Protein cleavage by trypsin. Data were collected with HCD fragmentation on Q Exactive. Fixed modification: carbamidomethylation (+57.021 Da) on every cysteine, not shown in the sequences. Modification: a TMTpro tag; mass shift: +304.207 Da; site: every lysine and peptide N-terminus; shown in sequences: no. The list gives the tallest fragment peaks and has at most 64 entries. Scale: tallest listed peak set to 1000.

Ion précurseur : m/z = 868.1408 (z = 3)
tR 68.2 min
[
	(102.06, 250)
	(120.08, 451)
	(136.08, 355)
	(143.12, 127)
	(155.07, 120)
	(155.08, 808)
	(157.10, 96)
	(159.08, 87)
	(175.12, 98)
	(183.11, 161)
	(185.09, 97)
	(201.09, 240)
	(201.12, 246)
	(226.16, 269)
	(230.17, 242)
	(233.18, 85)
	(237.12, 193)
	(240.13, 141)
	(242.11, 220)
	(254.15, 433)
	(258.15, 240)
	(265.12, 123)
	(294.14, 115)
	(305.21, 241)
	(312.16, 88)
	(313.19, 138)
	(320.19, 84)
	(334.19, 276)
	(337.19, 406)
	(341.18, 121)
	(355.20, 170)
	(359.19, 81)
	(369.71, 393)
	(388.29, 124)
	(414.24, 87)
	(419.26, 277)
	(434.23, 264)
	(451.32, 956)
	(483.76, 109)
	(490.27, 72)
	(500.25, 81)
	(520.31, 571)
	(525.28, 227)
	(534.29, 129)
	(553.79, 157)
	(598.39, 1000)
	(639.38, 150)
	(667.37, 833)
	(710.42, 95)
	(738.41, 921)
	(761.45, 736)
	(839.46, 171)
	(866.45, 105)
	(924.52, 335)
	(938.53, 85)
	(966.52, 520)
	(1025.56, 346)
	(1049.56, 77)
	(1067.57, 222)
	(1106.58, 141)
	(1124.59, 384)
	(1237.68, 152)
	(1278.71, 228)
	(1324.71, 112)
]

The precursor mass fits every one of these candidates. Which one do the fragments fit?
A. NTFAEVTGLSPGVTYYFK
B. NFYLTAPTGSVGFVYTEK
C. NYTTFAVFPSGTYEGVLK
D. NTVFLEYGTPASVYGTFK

The answer is A, NTFAEVTGLSPGVTYYFK. Series b and y, matched ions: 15 for A, 3 for B, 2 for C and 4 for D.

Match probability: 99%
Peak annotations: y1 (451.32), y2 (598.39), y3 (761.45), y4 (924.52), y5 (1025.56), y8 (1278.71), b1 (419.26), b2 (520.31), b3 (667.37), b4 (738.41), b6 (966.52), b7 (1067.57), b8 (1124.59), b9 (1237.68), b10 (1324.71), b7-H2O (1049.56), b8-H2O (1106.58), a3 (639.38), a4 (710.42), a6 (938.53), int(PG) (155.08), int(GV) (157.10), int(TG) (159.08), int(VT-H2O) (183.11), int(SP) (185.09), int(AE) (201.09), int(VT) (201.12), int(TY-CO) (237.12), int(VTG-H2O) (240.13), int(SPG) (242.11), int(PGV) (254.15), int(VTG) (258.15), int(TY) (265.12), int(SPGV) (341.18), int(GLSP) (355.20), int(TGLS) (359.19), imm E (102.06), imm F (120.08), imm Y (136.08), intact tag (305.21)